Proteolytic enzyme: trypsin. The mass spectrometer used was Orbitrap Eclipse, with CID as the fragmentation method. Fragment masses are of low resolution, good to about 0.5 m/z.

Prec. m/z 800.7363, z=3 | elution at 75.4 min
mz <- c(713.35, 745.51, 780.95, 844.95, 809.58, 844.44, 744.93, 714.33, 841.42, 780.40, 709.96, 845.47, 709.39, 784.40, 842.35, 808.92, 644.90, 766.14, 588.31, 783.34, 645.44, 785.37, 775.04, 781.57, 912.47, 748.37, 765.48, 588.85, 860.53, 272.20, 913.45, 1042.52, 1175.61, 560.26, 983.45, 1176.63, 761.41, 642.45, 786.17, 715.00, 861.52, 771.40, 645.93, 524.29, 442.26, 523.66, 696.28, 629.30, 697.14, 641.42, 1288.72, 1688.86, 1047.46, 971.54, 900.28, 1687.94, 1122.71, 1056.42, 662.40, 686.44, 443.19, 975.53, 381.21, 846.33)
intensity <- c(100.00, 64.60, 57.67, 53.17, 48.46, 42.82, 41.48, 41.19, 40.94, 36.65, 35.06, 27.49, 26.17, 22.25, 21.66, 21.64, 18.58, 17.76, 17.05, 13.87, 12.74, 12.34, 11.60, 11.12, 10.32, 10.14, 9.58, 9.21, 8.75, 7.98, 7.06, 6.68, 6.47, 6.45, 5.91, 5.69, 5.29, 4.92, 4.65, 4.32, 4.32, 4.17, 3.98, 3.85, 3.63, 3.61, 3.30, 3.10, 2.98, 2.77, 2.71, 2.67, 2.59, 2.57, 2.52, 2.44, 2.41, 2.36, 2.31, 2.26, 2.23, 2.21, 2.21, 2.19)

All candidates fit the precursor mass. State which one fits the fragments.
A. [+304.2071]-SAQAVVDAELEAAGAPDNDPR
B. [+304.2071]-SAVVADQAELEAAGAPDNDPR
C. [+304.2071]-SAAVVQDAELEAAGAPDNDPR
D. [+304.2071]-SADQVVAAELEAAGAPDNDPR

Answer: A
How many b and y ions match? 13 for A, 10 for B, 11 for C and 11 for D.

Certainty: high
What each peak is: 713.35 -> y6, 844.44 -> b15(2+), 744.93 -> b12(2+), 714.33 -> y6+i, 841.42 -> y8, 780.40 -> b13(2+), 709.39 -> b11(2+), 784.40 -> y7, 842.35 -> y8+i, 808.92 -> b14(2+), 644.90 -> b10(2+), 588.31 -> b9(2+), 785.37 -> y7+i, 912.47 -> y9, 860.53 -> b6, 272.20 -> y2, 913.45 -> y9+i, 1175.61 -> b9, 983.45 -> y10, 1176.63 -> b9+i, 761.41 -> b5, 861.52 -> b6+i, 696.28 -> y6-17, 1288.72 -> b10, 1688.86 -> b15+i, 1687.94 -> b15, 662.40 -> b4, 975.53 -> b7